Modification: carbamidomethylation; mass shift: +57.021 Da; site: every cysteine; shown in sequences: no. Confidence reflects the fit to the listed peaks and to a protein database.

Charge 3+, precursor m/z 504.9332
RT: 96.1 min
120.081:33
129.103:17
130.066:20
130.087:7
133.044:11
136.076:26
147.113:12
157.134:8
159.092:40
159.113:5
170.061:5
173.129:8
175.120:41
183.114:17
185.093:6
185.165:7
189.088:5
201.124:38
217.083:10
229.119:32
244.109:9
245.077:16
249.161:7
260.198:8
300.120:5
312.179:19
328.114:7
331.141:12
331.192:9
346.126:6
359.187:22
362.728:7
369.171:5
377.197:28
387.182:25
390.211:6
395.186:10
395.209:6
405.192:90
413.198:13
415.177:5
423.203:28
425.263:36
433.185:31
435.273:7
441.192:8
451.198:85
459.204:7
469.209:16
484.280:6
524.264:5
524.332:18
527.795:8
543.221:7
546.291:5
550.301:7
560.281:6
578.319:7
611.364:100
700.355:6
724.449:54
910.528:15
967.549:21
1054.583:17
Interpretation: LDETSGWLSVLHR 99%
Modifications: none | Chemical formula: C67H105N19O21 | Mass error: +3.0 ppm | Cleavages seen: 12 of 12 | Source protein: Protocadherin-7 (PCDH7, O60245) | Organism: Homo sapiens | Neutral mass: 1511.778 Da | Order taken from the database: none
Peak annotations: 175.120 = y1 +R, 312.179 = y2 +H, 425.263 = y3 +L, 524.332 = y4 +V, 611.364 = y5 +S, 724.449 = y6 +L, 362.728 = y6 2+, 910.528 = y7 +W, 967.549 = y8 +G, 484.280 = y8 2+, 1054.583 = y9 +S, 527.795 = y9 2+, 578.319 = y10 2+ +T, 700.355 = y12 2+ +DE, 229.119 = b2 +LD, 201.124 = a2, 189.088 = internal-TS, 217.083 = internal-DE-CO, 244.109 = internal-GW, 245.077 = internal-DE, 328.114 = internal-DET-H2O, 331.141 = internal-SGW, 346.126 = internal-DET, 159.092 = imm. W

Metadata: The sample under study is from Homo sapiens. Conditions of this sample: strain: A375 melanoma cell line; material: cells; extract: streptavidin enrichment of biotinylated proteins. The enzyme used for digestion was trypsin. The instrument in this experiment was Q Exactive; ions were fragmented by HCD.